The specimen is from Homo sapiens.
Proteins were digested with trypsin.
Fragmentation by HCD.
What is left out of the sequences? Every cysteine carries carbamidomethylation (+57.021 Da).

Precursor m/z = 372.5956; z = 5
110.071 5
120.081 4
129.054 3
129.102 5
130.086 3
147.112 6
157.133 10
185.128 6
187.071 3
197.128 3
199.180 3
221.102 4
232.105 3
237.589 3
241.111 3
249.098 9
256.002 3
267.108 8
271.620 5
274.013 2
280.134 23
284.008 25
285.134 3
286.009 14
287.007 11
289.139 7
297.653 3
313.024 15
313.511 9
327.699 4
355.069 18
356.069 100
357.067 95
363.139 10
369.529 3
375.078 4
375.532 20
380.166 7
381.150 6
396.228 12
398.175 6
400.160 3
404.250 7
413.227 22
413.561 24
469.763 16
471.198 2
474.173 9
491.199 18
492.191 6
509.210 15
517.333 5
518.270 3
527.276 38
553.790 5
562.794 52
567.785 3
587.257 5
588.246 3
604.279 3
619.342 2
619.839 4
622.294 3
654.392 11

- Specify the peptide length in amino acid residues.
  It contains 16 residues.

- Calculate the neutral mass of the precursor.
  The expression (m/z − 1.00728) × 5 evaluates to 1857.942 Da.

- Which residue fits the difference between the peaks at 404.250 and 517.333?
  Observed difference: 113.083. Matching residue: leucine or isoleucine (L/I). Residue mass: 113.084.

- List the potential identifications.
  EHNQLLADFHHIGSIK [99%]

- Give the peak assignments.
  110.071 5 imm(H)
120.081 4 imm(F)
129.054 3 ?
129.102 5 y1-H2O
130.086 3 y1-NH3
147.112 6 y1
157.133 10 internal LA-CO
185.128 6 internal LA
187.071 3 internal AD
197.128 3 ?
199.180 3 ?
221.102 4 ?
232.105 3 ?
237.589 3 ?
241.111 3 ?
249.098 9 b2-H2O
256.002 3 ?
267.108 8 b2
271.620 5 ?
274.013 2 ?
280.134 23 ?
284.008 25 ?
285.134 3 internal FH
286.009 14 ?
287.007 11 ?
289.139 7 ?
297.653 3 ?
313.024 15 ?
313.511 9 y8+++
327.699 4 y6++
355.069 18 ?
356.069 100 ?
357.067 95 ?
363.139 10 b3-H2O
369.529 3 ?
375.078 4 ?
375.532 20 y10+++
380.166 7 internal HNQ
381.150 6 b3
396.228 12 y7++
398.175 6 ?
400.160 3 internal DFH
404.250 7 y4
413.227 22 y11+++
413.561 24 y11+++ 13C
469.763 16 y8++
471.198 2 internal ADFH
474.173 9 ?
491.199 18 b4-H2O
492.191 6 ?
509.210 15 b4
517.333 5 y5
518.270 3 y9-H2O++
527.276 38 y9++
553.790 5 y10-H2O++
562.794 52 y10++
567.785 3 ?
587.257 5 ?
588.246 3 ?
604.279 3 b5-H2O
619.342 2 y11++
619.839 4 y11++ 13C
622.294 3 b5
654.392 11 y6

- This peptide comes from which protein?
  Ly6/PLAUR domain-containing protein 4 (LYPD4, Q6UWN0), residues 194 to 209.

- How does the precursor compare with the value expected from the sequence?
  Calculated m/z 372.5970 implies an error of -3.7 ppm.

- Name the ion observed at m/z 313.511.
  m/z 313.511 corresponds to y8+++, i.e. the last 8 residues (FHHIGSIK), charge 3+.